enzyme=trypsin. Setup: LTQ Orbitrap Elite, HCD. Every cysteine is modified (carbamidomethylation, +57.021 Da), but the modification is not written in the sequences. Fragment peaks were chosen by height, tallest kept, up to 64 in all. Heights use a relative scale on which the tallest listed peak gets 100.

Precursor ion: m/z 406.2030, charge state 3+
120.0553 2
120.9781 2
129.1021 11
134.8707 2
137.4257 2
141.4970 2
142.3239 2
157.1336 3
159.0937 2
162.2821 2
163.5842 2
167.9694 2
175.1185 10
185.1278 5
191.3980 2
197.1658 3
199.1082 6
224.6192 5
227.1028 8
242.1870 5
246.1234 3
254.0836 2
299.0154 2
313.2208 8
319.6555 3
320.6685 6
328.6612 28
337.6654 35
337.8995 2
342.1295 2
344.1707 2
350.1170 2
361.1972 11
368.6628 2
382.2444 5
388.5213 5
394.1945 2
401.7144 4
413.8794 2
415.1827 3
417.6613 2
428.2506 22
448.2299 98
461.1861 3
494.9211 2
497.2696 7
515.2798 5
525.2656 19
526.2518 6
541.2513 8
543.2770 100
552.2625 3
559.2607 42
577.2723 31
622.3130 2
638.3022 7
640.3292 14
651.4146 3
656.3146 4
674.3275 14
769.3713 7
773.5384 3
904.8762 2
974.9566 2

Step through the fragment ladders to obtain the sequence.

Precursor m/z = 406.2030, charge = 3+, neutral mass = 1215.587 Da.

Starting from water plus a proton (19.018), the y series reads from the C-terminus:
y1 175.1185: +156.1007 = R
y2 361.1972: +186.0787 = W
y3 448.2299: +87.0327 = S
y4 577.2723: +129.0424 = E
y5 674.3275: +97.0552 = P
Taking the last y ion from MH+ leaves 542.27 = a gap, left open

b series, N-terminal end first, starting from the mass of a proton (1.007):
b2 242.1870: +241.1797 = a gap consistent with K + L/I
b3 313.2208: +71.0338 = A
b4 428.2506: +115.0298 = D
b5 543.2770: +115.0264 = D
b6 640.3292: +97.0522 = P
b7 769.3713: +129.0421 = E
Subtracting water and the last b ion from MH+: 429.21 = a gap, left open

Together the steps give <241.1797>ADDPESWR, with each open stretch written as its mass.

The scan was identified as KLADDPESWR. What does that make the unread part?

KL accounts for the 241.1797 gap (calc. 241.179).
Its calculated mass is 1215.588 Da, and the precursor gives 1215.587.

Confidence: firm
Fragment annotation: 175.1185 (y1) | 361.1972 (y2) | 448.2299 (y3) | 224.6192 (y3++) | 577.2723 (y4) | 674.3275 (y5) | 337.6654 (y5++) | 242.1870 (b2) | 313.2208 (b3) | 428.2506 (b4) | 543.2770 (b5) | 640.3292 (b6) | 320.6685 (b6++) | 769.3713 (b7) | 344.1707 (y2-NH3) | 559.2607 (y4-H2O) | 656.3146 (y5-H2O) | 328.6612 (y5-H2O++) | 525.2656 (b5-H2O) | 526.2518 (b5-NH3) | 622.3130 (b6-H2O) | 515.2798 (a5) | 157.1336 (internal-LA-CO) | 185.1278 (internal-LA) | 199.1082 (internal-PE-CO) | 227.1028 (internal-PE) | 342.1295 (internal-DPE) | 415.1827 (internal-LADD) | 159.0937 (imm W)